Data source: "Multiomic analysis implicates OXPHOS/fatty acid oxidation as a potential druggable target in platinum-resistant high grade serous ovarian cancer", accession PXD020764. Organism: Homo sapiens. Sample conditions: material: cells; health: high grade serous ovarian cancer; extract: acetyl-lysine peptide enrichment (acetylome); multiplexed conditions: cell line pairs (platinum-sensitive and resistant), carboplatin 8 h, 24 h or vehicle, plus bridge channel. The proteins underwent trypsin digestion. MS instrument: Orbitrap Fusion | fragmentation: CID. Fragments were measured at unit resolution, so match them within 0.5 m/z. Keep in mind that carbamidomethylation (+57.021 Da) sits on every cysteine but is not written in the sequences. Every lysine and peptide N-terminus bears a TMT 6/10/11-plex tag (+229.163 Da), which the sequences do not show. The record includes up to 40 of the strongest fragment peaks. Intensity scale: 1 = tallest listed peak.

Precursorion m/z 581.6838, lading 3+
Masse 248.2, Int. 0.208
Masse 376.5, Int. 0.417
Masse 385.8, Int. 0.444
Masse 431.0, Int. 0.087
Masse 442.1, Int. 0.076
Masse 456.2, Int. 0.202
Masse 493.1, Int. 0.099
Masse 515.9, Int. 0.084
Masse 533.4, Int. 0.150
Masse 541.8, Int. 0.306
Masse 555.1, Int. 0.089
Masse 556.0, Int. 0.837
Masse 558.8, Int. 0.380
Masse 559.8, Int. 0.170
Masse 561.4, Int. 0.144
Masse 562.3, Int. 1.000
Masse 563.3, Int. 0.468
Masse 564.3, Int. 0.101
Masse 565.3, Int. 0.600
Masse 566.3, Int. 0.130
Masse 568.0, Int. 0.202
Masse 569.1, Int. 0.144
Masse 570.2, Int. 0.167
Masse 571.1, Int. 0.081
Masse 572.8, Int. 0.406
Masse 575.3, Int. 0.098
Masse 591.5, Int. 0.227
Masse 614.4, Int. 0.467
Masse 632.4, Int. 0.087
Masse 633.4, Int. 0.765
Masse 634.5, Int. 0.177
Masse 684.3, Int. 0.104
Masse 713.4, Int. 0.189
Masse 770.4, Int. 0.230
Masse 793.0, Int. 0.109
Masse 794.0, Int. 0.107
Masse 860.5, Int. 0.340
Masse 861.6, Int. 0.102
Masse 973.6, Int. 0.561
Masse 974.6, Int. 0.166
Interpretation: GVIDVFLHAWK
Confidence: almost certain
Monoisotopic mass: 1742.0285 Da
Precursor mass error: +0.6 ppm
Share of listed intensity explained: 65%
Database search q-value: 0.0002
Source protein: Endoplasmic reticulum mannosyl-oligosaccharide 1,2-alpha-mannosidase (MAN1B1, Q9UKM7)
Residues: 252-262
Neutral mass: 1742.030 Da
Order taken from the database: G1-D4
Marked peaks:
y2: 562.3
y3: 633.4
y4: 770.4
y4(2+): 385.8
y5(2+): 442.1
y6(2+): 515.9
y7(2+): 565.3
b4: 614.4
b5: 713.4
b6: 860.5
b6(2+): 431.0
b7: 973.6
b8(2+): 556.0
b9(2+): 591.5
b10(2+): 684.3
y2 iso1: 563.3
y3 iso1: 634.5
b6 iso1: 861.6
b7 iso1: 974.6